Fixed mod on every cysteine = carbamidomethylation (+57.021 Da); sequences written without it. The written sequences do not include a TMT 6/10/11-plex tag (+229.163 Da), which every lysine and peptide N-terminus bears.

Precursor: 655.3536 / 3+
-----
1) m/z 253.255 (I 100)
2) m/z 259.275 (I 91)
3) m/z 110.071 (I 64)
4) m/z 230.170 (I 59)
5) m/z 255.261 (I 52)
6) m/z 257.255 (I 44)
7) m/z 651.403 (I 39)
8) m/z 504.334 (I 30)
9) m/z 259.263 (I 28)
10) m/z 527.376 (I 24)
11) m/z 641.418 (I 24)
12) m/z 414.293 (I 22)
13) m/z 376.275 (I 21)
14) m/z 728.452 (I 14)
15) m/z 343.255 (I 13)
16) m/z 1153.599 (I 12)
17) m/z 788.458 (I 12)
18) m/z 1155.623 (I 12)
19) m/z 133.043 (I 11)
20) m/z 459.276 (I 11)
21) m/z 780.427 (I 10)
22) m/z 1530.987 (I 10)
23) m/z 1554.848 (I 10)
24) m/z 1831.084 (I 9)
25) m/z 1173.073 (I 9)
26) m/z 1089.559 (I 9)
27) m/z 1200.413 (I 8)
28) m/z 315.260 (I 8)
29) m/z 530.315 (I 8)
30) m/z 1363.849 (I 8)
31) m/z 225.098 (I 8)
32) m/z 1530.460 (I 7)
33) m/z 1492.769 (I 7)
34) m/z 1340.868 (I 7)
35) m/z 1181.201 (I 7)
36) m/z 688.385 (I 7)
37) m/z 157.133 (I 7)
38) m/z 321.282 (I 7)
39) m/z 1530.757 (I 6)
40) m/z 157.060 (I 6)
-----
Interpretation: LAINSCSNSHFQK
Chance of being right: 0.99
Theoretical neutral mass: 1963.0351 Da
Error: +2.0 ppm
Cleavages seen: 10 of 12
Species: Mytilus galloprovincialis
Measured neutral mass: 1963.039 Da
Order not shown by the fragments: C6-N8
Annotation: {"Imm-H": 110.071, "whole tag": 230.170, "y3+": 651.403, "y2+": 504.334, "b3+": 527.376, "b4+": 641.418, "b2+": 414.293, "y1+": 376.275, "b5+": 728.452, "b1+": 343.255, "y4+": 788.458, "Imm-C(cam)": 133.043, "b8+": 1089.559, "a1+": 315.260}

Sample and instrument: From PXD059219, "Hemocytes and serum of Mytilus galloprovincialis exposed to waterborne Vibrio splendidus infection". The biological material was derived from Mytilus galloprovincialis. Conditions of this sample: run type: fraction series; material: hemocytes; tmt mix: 5 control and 5 Vibrio splendidus infected pools; fraction: high pH fraction 7. The sample was digested using trypsin. Instrument of acquisition: LTQ Orbitrap Elite.